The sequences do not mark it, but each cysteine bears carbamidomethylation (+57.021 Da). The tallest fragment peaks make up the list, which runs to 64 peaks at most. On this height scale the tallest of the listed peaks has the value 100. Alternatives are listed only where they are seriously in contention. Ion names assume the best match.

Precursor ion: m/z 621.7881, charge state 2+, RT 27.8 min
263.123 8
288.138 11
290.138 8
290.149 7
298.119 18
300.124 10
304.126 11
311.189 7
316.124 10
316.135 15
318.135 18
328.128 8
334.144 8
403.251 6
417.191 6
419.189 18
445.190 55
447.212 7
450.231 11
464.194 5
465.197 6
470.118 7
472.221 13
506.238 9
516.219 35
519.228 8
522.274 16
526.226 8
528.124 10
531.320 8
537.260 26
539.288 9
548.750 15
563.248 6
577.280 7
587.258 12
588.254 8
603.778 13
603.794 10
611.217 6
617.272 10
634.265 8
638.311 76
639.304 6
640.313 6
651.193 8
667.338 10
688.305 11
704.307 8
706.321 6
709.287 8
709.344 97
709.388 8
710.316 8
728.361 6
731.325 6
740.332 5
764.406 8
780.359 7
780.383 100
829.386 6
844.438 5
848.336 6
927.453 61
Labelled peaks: y(4) 450.231; y(5) 537.260; y(6) 638.311; y(7) 709.344; y(8) 780.383; y(9) 927.453; b(2) 316.124; b(6) 706.321; y(10)-17(2+) 548.750; b(2)-18 298.119; b(3)-18 445.190; b(4)-18 516.219; b(5)-18 587.258; b(6)-18 688.305; a(2) 288.138; int FAA 290.149
Possible peptides:
1. EWFAATSSSTR, almost certain
Modifications: none
Chemical formula: C54H79N15O19
Calculated mass: 1241.5677 Da
Bonds covered: 6 of 10
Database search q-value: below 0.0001
Source protein: Secreted protease sapA (sapA, A0A0H3C6K3)
Species: Caulobacter vibrioides
Measured neutral mass: 1241.562 Da

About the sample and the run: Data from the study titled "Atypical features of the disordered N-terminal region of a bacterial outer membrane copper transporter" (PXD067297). The sample was obtained from Caulobacter vibrioides NA1000. Sample details: strain: NA1000; medium: PYE. Cleaved with trypsin. What were the spectra measured on? timsTOF Pro.